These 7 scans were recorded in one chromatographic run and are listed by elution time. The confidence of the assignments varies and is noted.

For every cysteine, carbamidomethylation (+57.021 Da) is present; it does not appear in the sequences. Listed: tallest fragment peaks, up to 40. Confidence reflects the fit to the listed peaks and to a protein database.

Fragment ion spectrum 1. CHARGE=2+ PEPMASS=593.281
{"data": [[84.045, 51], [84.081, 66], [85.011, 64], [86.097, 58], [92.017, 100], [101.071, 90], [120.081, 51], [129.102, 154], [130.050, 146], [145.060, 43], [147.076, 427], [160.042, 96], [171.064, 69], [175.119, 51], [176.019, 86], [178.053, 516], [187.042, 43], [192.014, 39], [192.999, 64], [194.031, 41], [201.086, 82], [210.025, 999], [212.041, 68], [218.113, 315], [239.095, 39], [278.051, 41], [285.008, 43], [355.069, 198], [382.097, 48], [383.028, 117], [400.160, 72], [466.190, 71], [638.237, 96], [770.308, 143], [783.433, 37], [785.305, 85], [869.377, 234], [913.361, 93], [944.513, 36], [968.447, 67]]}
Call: FHDPDSAVVAQ (confidence 99%)
Elemental formula: C52H76N14O18
Monoisotopic mass: 1184.5462 Da
Intensity explained: 33%
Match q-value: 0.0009
Assigned peaks: 147.076 y1, 218.113 y2, 400.160 b3, 770.308 b7, 869.377 b8, 968.447 b9, 130.050 y1-NH3, 201.086 y2-NH3, 84.045 immonium Q-NH3, 101.071 immonium Q, 120.081 immonium F

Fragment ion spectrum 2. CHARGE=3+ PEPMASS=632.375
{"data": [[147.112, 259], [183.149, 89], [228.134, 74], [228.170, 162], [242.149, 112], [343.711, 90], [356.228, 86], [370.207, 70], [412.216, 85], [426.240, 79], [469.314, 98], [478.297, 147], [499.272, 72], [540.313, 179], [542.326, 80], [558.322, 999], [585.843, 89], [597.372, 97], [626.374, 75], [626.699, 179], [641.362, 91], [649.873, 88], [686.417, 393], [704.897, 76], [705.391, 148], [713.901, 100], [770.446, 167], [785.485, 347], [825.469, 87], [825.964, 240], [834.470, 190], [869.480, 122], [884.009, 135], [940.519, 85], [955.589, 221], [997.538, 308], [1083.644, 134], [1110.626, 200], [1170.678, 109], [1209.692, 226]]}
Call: no confident match

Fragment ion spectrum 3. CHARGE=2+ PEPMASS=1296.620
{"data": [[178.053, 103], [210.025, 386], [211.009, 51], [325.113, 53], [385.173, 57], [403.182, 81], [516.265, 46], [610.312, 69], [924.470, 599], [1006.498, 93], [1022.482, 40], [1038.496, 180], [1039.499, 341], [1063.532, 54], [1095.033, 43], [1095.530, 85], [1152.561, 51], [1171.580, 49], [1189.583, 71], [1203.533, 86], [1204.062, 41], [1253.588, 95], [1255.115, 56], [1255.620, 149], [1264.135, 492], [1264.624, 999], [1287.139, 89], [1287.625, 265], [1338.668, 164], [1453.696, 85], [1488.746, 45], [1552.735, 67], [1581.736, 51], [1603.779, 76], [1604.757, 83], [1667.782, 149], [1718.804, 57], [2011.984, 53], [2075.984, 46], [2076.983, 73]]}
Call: SVSELPIM[Oxidation]HQDWLN[Deamidated]GKEFKCR as its M+1 isotope (confidence 80%); else something else (confidence 20%)
Assigned peaks: 610.312 y4, 924.470 y7, 1039.499 y8, 1152.561 y9, 1338.668 y10, 1453.696 y11, 1581.736 y12, 1718.804 y13, 2075.984 y16, 1038.496 y16++, 1095.033 y17++, 403.182 b4, 516.265 b5, 1253.588 b11, 1552.735 b13, 1667.782 b14, 1022.482 y8-NH3, 2011.984 y16-CH4SO, 1006.498 y16-CH4SO++, 385.173 b4-H2O, 1189.583 b11-CH4SO, 1488.746 b13-CH4SO, 1603.779 b14-CH4SO, 1287.139 prec-H2O++, 1287.625 prec-NH3++, 1095.530 y17++ isotope, 2076.983 y16 isotope

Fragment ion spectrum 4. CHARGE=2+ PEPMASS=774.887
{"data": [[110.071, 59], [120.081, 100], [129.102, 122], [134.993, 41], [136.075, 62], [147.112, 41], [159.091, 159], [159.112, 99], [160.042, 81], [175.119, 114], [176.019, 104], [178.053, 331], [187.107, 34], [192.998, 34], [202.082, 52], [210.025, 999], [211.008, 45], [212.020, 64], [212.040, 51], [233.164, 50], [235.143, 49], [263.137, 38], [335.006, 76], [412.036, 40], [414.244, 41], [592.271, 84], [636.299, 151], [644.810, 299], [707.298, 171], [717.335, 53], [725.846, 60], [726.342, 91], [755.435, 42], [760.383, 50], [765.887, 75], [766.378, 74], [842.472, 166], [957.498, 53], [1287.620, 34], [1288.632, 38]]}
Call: LFPPDDSPLPVSSR with a sodium ion in place of a proton (+21.982 Da); the site is not settled (confidence 40%); else something else (confidence 60%)
Assigned peaks: 175.119 y1, 755.435 y7, 842.472 y8, 957.498 y9, 644.810 y12++, 592.271 b5, 707.298 b6, 1287.620 b12, 636.299 y12-NH3++, 233.164 a2, 765.887 prec-H2O++, 766.378 prec-NH3++, 120.081 immonium F, 1288.632 b12 isotope

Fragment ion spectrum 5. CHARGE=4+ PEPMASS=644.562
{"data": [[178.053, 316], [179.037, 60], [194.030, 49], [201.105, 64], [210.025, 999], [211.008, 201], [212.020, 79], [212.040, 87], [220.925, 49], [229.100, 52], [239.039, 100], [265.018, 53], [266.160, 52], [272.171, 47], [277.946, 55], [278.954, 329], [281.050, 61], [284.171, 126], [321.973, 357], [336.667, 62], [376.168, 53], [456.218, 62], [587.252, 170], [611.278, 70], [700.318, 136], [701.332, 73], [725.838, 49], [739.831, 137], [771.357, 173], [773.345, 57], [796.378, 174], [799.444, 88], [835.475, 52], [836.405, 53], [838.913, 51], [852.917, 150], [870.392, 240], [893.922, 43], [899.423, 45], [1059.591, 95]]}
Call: DDERALAQEQGQHLIPWMGDHK as its M+1 isotope (confidence 90%)
Elemental formula: C110H168N34O36S
Monoisotopic mass: 2573.2081 Da
Intensity explained: 32%
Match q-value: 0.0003
Source protein: Splicing factor, suppressor of white-apricot homolog (SFSWAP, Q12872)
Assigned peaks: 284.171 y2, 456.218 y4, 773.345 y6, 870.392 y7, 587.252 b5, 700.318 b6, 771.357 b7, 899.423 b8, 739.831 b13++, 796.378 b14++, 852.917 b15++, 266.160 y2-H2O, 701.332 y12-NH3++, 893.922 y15-NH3++

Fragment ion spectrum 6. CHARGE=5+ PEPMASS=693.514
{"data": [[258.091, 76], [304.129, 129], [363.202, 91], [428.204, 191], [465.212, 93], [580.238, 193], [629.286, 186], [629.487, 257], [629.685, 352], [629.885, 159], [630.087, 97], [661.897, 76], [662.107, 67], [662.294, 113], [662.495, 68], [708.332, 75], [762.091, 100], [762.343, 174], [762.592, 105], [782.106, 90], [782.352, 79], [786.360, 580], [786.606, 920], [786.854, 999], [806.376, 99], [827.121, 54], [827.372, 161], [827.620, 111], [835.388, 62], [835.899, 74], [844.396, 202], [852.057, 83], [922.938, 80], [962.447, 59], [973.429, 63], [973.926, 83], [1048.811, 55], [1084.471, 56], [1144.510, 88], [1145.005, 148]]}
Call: ASYPCMSLHGGIDQYDRDSIINDFKN[Deamidated]GTCK (confidence 90%)
Elemental formula: C146H223N41O51S3
Monoisotopic mass: 3462.5279 Da
Intensity explained: 30%
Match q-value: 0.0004
Assigned peaks: 465.212 y4, 580.238 y5, 708.332 y6, 428.204 y7++, 1084.471 y9, 806.376 y21+++, 852.057 y22+++, 962.447 y25+++, 629.286 y27^5, 661.897 y28^5, 304.129 b3-H2O, 629.487 y27^5 isotope, 629.685 y27^5 2nd isotope, 629.885 y27^5 3rd isotope

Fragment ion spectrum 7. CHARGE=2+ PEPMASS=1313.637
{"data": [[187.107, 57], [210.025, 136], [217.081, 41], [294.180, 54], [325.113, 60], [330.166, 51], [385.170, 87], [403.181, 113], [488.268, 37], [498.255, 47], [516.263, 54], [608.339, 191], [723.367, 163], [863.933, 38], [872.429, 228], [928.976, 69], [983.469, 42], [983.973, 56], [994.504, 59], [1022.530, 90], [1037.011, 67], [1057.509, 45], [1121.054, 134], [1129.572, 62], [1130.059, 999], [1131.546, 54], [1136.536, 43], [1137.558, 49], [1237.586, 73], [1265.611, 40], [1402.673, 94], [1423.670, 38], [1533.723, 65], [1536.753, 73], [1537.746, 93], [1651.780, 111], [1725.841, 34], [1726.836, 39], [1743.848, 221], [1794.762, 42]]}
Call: LIIHGCTPEDIKTYTCDAKDFK as its M+1 isotope (confidence 60%); else something else (confidence 40%)
Assigned peaks: 294.180 y2, 608.339 y5, 723.367 y6, 1136.536 b10, 1725.841 b15-NH3, 1726.836 b15-NH3 isotope

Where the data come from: The study covers Homo sapiens and Mus musculus. Digestion: trypsin. The spectra were recorded on Q Exactive.